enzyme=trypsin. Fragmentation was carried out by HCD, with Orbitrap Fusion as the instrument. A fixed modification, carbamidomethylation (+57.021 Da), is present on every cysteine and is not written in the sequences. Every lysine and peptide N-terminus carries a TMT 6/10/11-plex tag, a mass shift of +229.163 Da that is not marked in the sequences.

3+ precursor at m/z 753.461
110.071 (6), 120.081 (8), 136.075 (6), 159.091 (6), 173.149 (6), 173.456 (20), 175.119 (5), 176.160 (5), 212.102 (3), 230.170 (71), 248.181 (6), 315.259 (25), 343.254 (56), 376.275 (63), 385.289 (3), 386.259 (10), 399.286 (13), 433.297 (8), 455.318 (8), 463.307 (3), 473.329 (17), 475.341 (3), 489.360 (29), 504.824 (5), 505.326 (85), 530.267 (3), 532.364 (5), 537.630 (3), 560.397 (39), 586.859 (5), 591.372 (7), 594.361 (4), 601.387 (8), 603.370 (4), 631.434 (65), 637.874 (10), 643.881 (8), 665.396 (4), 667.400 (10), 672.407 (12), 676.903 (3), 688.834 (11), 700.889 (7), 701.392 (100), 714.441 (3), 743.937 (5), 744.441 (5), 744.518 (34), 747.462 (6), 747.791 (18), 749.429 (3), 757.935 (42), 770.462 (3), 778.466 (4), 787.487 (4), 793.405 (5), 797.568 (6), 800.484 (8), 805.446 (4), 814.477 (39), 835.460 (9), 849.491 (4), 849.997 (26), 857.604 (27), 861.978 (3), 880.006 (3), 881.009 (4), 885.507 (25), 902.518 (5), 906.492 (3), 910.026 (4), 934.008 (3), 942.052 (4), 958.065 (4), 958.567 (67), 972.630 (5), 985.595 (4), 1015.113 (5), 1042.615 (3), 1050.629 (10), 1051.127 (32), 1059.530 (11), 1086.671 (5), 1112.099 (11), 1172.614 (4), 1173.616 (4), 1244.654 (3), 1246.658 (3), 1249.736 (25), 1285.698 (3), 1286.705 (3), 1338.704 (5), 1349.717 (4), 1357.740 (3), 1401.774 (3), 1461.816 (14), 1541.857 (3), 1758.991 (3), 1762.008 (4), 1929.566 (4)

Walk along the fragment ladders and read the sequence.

The precursor at m/z 753.461, charge 3+, has a neutral mass of 2257.361 Da.

With water plus a proton (19.018) as the starting point, the y ladder from the C-terminus reads:
y1 376.275: +357.257 = K(+229.16)
y2 489.360: +113.085 = L/I
y3 560.397: +71.037 = A
y4 631.434: +71.037 = A
y5 744.518: +113.084 = L/I
y6 857.604: +113.086 = L/I
y7 972.630: +115.026 = D
y8 1086.671: +114.041 = N
y9 1249.736: +163.065 = Y
y11 1461.816: +212.080 = possibly D + P (order not shown)
From the final y ion to the whole peptide (MH+): 796.55 = a gap, left open

b-ion ladder, read starting at the N-terminus, from a single proton (1.007):
b1 343.254: +342.247 = L/I with the terminal +229.16
b3 797.568: +454.314 = possibly K(+229.16) + P (order not shown)
b(n) 1401.774: +604.206 = a gap, left open

Sequence with mass gaps: L[gap 454.314][gap 212.080]YNDLLAALK. L = Leu or Ile.

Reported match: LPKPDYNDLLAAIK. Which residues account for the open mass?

Gap 454.314 -> PK(tmt) (454.311)
Gap 212.080 -> PD (212.080)
Total: 2257.365 Da calculated, 2257.361 Da from the precursor.

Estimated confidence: 0.99
Ions assigned: 136.075 -> imm. Y; 230.170 -> intact tag; 315.259 -> a1; 343.254 -> b1; 376.275 -> y1; 399.286 -> b3^2+; 455.318 -> int(PK); 489.360 -> y2; 505.326 -> b5^2+; 560.397 -> y3; 586.859 -> b6^2+; 631.434 -> y4; 643.881 -> b7^2+; 667.400 -> int(PKPD); 701.392 -> b8^2+; 744.518 -> y5; 747.462 -> p-18^3+; 747.791 -> p-17^3+; 749.429 -> b9-17^2+; 757.935 -> b9^2+; 797.568 -> b3; 814.477 -> b10^2+; 849.997 -> b11^2+; 857.604 -> y6; 885.507 -> b12^2+; 942.052 -> b13^2+; 958.567 -> y13^2+; 972.630 -> y7; 1086.671 -> y8; 1249.736 -> y9; 1401.774 -> b8; 1461.816 -> y11